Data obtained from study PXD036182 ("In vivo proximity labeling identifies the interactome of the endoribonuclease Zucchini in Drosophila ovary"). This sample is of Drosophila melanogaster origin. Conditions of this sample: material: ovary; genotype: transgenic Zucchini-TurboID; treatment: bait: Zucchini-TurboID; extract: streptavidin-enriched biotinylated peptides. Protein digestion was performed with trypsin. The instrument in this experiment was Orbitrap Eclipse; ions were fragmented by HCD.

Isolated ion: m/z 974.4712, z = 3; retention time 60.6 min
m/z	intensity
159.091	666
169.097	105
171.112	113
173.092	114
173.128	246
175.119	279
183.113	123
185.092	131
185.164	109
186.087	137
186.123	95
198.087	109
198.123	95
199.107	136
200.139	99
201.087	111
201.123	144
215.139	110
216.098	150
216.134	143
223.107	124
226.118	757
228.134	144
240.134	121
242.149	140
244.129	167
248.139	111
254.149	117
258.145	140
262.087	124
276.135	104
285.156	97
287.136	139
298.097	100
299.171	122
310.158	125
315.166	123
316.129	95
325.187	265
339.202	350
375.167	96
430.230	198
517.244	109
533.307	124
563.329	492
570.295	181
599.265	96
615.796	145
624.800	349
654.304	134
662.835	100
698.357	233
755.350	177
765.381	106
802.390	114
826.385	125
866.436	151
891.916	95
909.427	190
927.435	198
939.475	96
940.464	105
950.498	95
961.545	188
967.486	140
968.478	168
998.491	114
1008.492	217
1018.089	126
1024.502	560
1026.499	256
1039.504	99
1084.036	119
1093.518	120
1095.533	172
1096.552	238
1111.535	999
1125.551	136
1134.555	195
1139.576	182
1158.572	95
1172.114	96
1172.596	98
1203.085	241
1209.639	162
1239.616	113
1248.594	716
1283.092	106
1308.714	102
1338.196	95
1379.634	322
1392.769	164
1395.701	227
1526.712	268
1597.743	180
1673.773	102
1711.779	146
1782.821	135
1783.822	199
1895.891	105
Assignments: 175.119: y1 +R, 563.329: y4 +QFL, 765.381: y6 +SD, 866.436: y7 +T, 967.486: y8 +T, 1024.502: y9 +G, 1111.535: y10 +S, 1248.594: y11 +H, 624.800: y11^2+, 1379.634: y12 +M, 1526.712: y13 +F, 1597.743: y14 +A, 1711.779: y15 +N, 1782.821: y16 +A, 891.916: y16^2+, 1895.891: y17 +I, 1084.036: y20^2+ +ATV, 1134.555: y21^2+ +T, 1203.085: y22^2+ +H, 1283.092: y23^2+ +C[Carbamidomethyl], 244.129: b2 +[Carbamidomethyl]-VS, 517.244: b4 +IC[Carbamidomethyl], 654.304: b5 +H, 755.350: b6 +T, 826.385: b7 +A, 927.435: b8 +T, 1026.499: b9 +V, 1139.576: b10 +I, 570.295: b10^2+, 662.835: b12^2+ +AN, 1395.701: b13 +A, 698.357: b13^2+, 1093.518: y10-18, 615.796: y11-18^2+, 1039.504: y19-18^2+, 1125.551: y21-18^2+, 226.118: b2-18, 339.202: b3-18, 909.427: b8-18, 1008.492: b9-18, 216.134: a2, 968.478: precursor-18^3+, 173.092: int. TA, 173.128: int. SI-28, 183.113: int. SI-18, 186.087: int. AN, 201.123: int. SI, 248.139: int. QF-28, 276.135: int. QF, 298.097: int. C[Carbamidomethyl]H, 299.171: int. IAN, 1783.822: y16 isotope
Putative peptide: [Carbamidomethyl]-VSIC[Carbamidomethyl]HTATVIANAFMHSGTTSDQFLR (prob. 75%)